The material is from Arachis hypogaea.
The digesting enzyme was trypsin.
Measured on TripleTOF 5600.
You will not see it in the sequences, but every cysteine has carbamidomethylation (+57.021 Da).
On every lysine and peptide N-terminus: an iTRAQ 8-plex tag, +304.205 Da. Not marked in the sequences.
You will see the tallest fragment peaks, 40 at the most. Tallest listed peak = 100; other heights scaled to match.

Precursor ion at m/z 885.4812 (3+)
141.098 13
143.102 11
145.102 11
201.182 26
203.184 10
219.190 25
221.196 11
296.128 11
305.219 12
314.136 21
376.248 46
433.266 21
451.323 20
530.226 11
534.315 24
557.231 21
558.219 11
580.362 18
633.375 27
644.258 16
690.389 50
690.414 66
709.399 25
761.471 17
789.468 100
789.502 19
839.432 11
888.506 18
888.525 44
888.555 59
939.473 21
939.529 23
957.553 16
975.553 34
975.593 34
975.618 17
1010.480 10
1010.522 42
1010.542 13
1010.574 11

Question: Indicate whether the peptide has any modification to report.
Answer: No modification to report.

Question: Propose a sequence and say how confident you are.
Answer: AGTVGVVSPTDENIATEEEK
Probability: 99%

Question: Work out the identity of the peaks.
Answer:
b1	376.248
b2	433.266
y1	451.323
b3	534.315
y2	580.362
b4	633.375
b5	690.414
y3	709.399
b6	789.468
b7	888.555
y5	939.473
b8-H2O	957.553
b8	975.593
y6	1010.522

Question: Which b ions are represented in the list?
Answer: b1, b2, b3, b4, b5, b6, b7 and b8.

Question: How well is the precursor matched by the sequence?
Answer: Theory gives m/z 885.4709; the error is then +11.7 ppm.